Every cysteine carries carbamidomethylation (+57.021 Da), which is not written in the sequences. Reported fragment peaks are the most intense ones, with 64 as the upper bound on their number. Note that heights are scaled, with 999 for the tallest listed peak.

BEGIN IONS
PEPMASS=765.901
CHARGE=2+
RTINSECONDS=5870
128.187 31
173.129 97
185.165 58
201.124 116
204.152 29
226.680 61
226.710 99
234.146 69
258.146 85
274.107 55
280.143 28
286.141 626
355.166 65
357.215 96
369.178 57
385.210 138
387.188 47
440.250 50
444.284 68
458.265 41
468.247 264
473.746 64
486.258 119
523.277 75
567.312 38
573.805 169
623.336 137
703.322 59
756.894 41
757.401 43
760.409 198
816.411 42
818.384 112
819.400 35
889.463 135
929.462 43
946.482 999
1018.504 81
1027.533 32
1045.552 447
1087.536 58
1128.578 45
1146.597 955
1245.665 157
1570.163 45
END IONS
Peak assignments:
m/z 234.146: y2 +SK
m/z 444.284: y4 +PL
m/z 760.409: y6 +CR
m/z 889.463: y7 +E
m/z 946.482: y8 +G
m/z 473.746: y8 2+
m/z 1045.552: y9 +V
m/z 523.277: y9 2+
m/z 1146.597: y10 +T
m/z 573.805: y10 2+
m/z 1245.665: y11 +V
m/z 623.336: y11 2+
m/z 286.141: b3 +GDI
m/z 385.210: b4 +V
m/z 486.258: b5 +T
m/z 1087.536: b10
m/z 929.462: y8-NH3
m/z 1027.533: y9-H2O
m/z 1128.578: y10-H2O
m/z 468.247: b5-H2O
m/z 567.312: b6-H2O
m/z 258.146: a3
m/z 357.215: a4
m/z 458.265: a5
m/z 756.894: prec-H2O 2+
m/z 173.129: internal VT-CO
m/z 201.124: internal VT
m/z 387.188: internal TVGE
m/z 757.401: prec-H2O 2+ iso1
Ranking:
* GDIVTVGECRPLSK (99%)
Mods: only the fixed ones
Monoisotopic mass: 1529.7872 Da
Matched intensity: 86%
Bond coverage: 8 of 13
Peptide ends: one end was not made by the enzyme
Residues the ladder does not order: G1-I3, C9-R10, P11-L12, S13-K14

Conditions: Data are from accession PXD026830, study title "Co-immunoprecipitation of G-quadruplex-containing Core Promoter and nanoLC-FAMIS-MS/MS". Organism(s): Homo sapiens. Sample details: strain: HEK293T; material: nuclear extract; extract: pull-down with biotinylated G4-containing core promoter DNA; treatment: vehicle (DMSO). The enzyme used for digestion was trypsin. Mass spectrometer Orbitrap Exploris 480, fragmentation HCD.